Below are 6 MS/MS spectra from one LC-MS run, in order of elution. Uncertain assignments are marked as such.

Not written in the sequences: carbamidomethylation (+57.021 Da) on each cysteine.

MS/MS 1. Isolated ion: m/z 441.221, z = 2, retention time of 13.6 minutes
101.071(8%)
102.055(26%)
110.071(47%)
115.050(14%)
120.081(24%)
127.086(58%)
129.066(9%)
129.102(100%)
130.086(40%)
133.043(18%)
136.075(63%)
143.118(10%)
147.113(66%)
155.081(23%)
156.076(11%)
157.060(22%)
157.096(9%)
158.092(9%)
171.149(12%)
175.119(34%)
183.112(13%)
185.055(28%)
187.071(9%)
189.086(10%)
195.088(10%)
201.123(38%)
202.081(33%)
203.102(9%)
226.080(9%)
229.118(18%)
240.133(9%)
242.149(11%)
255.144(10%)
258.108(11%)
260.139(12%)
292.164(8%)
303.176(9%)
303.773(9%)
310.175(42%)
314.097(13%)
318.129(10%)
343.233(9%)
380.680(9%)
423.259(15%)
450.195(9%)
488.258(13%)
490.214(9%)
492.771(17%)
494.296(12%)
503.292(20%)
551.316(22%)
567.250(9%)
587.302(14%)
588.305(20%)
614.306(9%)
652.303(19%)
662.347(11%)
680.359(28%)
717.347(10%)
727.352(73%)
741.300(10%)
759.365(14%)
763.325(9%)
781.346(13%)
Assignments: immonium E 102.06, y1-H2O 129.10, y1-NH3 130.09, immonium Y 136.08, y1 147.11, b2-NH3 185.06, b2 202.08, int GAL 242.15, int EGA 258.11, y2-H2O 292.16, y2 310.18, b3-NH3 314.10, y3 423.26, y4 494.30, y5 551.32, y6-H2O 662.35, y6 680.36
Suggested sequence: SNEGALYK (0.98)
Formula: C38H60N10O14
Bonds covered: 6 of 7
From protein: Hephaestin-like protein isoform X1 (LOC116308768, A0A6P8J5W3)

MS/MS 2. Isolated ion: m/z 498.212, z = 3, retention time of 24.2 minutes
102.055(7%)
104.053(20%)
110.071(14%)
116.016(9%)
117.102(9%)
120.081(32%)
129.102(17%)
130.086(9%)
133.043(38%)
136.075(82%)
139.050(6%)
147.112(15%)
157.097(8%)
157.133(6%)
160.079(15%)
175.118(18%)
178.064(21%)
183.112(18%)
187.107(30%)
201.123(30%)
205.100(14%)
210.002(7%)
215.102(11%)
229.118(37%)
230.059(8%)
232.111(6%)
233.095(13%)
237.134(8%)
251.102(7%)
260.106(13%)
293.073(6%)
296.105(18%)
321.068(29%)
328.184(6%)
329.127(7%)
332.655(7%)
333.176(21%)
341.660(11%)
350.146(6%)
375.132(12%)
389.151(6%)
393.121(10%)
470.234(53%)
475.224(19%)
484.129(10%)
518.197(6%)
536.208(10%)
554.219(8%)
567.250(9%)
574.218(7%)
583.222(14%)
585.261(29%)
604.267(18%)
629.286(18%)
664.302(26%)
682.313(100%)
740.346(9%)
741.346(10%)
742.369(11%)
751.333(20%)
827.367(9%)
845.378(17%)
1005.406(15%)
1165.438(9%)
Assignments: -
Suggested sequence: no confident match

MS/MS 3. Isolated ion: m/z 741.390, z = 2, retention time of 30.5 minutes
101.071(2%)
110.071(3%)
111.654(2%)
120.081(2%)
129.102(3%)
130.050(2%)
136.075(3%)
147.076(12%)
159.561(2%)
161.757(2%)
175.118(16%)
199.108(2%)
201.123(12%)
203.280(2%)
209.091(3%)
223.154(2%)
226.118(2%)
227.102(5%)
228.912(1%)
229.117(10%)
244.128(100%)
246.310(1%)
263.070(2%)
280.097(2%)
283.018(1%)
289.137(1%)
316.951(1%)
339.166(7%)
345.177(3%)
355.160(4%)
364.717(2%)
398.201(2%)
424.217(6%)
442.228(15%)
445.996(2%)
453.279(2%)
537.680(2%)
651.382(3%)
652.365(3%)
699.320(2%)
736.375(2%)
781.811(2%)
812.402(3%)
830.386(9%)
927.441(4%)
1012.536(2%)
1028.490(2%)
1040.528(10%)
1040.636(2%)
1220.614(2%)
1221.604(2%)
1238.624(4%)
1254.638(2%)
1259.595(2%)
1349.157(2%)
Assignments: -
Suggested sequence: none found

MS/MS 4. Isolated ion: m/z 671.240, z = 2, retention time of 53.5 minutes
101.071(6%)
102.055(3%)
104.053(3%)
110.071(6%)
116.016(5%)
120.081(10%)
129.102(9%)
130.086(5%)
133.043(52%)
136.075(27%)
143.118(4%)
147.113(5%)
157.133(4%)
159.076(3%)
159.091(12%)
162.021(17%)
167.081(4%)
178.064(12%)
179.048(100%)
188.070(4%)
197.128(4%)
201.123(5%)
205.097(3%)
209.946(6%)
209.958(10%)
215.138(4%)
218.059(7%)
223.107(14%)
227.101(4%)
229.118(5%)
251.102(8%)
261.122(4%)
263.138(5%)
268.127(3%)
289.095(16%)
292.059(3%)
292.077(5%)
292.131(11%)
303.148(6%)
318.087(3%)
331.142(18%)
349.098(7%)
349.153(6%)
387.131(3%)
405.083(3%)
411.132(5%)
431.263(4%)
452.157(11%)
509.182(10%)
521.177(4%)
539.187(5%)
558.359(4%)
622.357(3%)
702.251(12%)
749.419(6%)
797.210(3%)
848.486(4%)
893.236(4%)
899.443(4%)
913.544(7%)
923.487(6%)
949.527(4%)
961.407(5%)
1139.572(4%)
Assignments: immonium Q 101.07, immonium M 104.05, immonium C(cam) 133.04, immonium Y 136.08, y1 179.05, a2 223.11, b2 251.10, y2 292.13, y3-H2O 331.14, int MCG 349.10, y3 349.15, b3 411.13, int YCQ 452.16, y4 509.18, b4-H2O 521.18, b4 539.19, b5 702.25
Suggested sequence: SYCQYMCGLC (0.99)
Formula: C54H80N14O18S4
Bonds covered: 8 of 9
From protein: U-actitoxin-Avd8a-like (LOC116293320, A0A6P8HV92)

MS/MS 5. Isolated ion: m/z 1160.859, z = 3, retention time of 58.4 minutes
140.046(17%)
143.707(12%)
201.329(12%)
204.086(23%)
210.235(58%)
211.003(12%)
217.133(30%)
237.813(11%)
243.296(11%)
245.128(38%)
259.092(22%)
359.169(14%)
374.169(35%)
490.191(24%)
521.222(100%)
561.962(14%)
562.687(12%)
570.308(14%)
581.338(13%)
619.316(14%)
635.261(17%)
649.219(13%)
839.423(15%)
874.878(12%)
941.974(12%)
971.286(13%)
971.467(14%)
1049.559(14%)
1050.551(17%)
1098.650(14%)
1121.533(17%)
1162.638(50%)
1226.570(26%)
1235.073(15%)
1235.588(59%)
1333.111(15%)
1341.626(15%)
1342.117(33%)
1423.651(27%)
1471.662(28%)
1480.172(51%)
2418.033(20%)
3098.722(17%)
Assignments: -
Suggested sequence: no confident match

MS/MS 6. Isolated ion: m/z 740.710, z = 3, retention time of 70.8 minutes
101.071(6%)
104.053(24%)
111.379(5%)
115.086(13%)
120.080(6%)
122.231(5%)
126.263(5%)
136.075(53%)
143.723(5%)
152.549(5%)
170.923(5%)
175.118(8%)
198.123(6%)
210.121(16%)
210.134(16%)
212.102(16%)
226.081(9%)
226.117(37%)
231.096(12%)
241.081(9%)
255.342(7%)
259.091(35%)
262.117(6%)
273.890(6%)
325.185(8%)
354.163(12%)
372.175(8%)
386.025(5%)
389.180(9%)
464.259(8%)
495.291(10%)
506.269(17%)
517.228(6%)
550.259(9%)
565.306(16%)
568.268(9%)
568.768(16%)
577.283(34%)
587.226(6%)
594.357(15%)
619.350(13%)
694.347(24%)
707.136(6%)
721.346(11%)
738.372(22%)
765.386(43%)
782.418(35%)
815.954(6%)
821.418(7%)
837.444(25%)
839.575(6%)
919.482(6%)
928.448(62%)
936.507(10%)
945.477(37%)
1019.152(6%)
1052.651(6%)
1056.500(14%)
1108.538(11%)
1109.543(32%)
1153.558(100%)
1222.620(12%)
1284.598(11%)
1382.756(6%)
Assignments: -
Suggested sequence: no peptide assigned

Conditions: The material is from Actinia fragacea. Proteome survey of the sea anemone Actinia fragacea, comparing the venomous nematocyst extract with four tissues (acrorhagi, tentacles, mesenteric filaments, column) and mucus secretion. Nematocysts were isolated from pooled tentacles of specimen batches, and tissues and mucus were dissected from three specimens, to catalogue toxins, antimicrobial peptides and other bioactive proteins. Sample conditions: extract: SDT buffer protein extract, trypsin digest. Peptides were generated by digestion with trypsin. Acquisition instrument: Q Exactive HF.